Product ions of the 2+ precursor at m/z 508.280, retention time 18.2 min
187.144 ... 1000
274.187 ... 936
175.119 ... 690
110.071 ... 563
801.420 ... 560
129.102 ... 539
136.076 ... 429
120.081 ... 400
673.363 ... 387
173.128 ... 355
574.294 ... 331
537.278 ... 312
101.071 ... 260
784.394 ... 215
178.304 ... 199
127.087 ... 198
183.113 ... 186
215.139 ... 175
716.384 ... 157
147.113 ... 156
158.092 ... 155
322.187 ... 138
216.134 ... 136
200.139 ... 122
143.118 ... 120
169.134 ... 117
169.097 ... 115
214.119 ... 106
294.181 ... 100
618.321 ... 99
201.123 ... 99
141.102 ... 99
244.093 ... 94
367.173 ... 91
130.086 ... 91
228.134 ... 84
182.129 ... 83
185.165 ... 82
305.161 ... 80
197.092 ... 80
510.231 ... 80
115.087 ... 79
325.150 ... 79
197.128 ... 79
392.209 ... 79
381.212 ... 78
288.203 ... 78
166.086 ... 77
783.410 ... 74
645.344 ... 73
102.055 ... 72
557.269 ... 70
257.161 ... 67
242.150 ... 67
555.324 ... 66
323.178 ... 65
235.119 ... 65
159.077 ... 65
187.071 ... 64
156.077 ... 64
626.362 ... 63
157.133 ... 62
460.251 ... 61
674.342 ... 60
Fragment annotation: 101.07 immonium Q; 158.09 y1-NH3; 159.08 AD-CO internal; 175.12 y1; 187.07 AD internal; 187.14 a2; 197.13 b2-H2O; 200.14 QV-CO internal; 214.12 VN internal; 215.14 b2; 228.13 QV internal; 242.15 LQ internal; 257.16 y2-NH3; 274.19 y2; 392.21 y7-H2O(2+); 460.25 y4; 557.27 y5-NH3; 574.29 y5; 673.36 y6; 783.41 y7-H2O; 784.39 y7-NH3; 801.42 y7
Top candidate: TLQVNADVR
Match probability: 99%
Molecular formula: C42H74N14O15; Explained intensity: 48%; Cleavages seen: 6 of 8; Protein: Vacuolar protein-sorting-associated protein 25 (O3P69_019216, A0AAW0SVA8); Residues: 17-25; Neutral mass: 1014.545 Da; Cleavage: one end was not made by the enzyme

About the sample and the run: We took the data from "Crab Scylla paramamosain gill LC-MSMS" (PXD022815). The sample is from Scylla paramamosain. Digestion enzyme: trypsin. Precursors were fragmented using HCD; instrument: Orbitrap Fusion Lumos.